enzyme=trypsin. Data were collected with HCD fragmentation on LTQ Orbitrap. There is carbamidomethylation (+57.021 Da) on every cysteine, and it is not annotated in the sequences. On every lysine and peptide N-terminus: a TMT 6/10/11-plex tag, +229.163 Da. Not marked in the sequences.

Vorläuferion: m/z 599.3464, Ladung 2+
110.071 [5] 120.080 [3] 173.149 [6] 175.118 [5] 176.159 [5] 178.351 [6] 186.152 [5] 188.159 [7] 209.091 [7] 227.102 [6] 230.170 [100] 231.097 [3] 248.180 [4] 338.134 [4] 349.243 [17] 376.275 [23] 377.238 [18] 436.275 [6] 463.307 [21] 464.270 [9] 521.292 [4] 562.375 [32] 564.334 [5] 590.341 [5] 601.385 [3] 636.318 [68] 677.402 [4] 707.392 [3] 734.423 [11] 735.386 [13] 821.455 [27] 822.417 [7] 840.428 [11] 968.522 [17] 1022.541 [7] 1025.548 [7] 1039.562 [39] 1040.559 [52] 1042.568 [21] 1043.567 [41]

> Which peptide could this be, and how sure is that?
#1 FSGDVSK, almost certain, 99%

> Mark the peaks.
whole tag = 230.170, b4 = 636.318, y3 = 562.375, y6 = 821.455, y1 = 376.275, y2 = 463.307, b1 = 377.238, a1 = 349.243, b5 = 735.386, y5 = 734.423, b2 = 464.270, b6 = 822.417, a2 = 436.275, prec-H2O++ = 590.341, b3 = 521.292, y4 = 677.402, a5 = 707.392, F immonium = 120.080